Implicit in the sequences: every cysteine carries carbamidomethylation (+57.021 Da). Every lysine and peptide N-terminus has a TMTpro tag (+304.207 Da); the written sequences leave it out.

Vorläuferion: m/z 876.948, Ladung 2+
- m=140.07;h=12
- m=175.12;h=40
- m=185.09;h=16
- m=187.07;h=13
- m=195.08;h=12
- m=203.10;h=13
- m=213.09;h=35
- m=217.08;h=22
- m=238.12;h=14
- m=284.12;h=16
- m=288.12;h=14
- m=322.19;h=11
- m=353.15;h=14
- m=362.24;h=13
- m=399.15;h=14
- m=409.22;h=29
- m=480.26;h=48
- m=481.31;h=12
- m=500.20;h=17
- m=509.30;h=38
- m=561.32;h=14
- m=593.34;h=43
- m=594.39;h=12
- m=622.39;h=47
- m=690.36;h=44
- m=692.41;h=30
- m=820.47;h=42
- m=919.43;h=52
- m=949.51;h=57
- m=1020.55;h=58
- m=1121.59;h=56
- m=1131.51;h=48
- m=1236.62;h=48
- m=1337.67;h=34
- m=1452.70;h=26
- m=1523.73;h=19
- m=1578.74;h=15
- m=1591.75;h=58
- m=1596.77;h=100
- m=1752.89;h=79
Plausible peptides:
* GFIPDNDEILCR 99%
Molecular formula: C70[13C]7H122N18[15N]2O24S
Theoretical neutral mass: 1751.8837 Da
Share of listed intensity explained: 31%
Cleavages seen: 7 of 11
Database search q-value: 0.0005
From protein: Four and a half LIM domains protein 3 (FHL3, A0A9F5IWJ6)
Protein positions: 262-273
Protein's organism: Python bivittatus
Precursor neutral mass: 1751.881 Da
Stretches of unproven order: P4-D5, N6-D7, I9-C11
Annotation:
175.12 y1
561.32 y4
690.36 y5
919.43 y7
1131.51 y9
362.24 b1
509.30 b2
622.39 b3
481.31 a2
594.39 a3
1752.89 p

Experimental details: The sample under study is from Python bivittatus. Conditions of this sample: material: heart ventricle tissue; mixed: pooled feeding timepoints (TMT multiplex). Cleaved with trypsin. Data acquired on Q Exactive HF-X. Charge deconvolution was applied to those fragments whose charge was readable.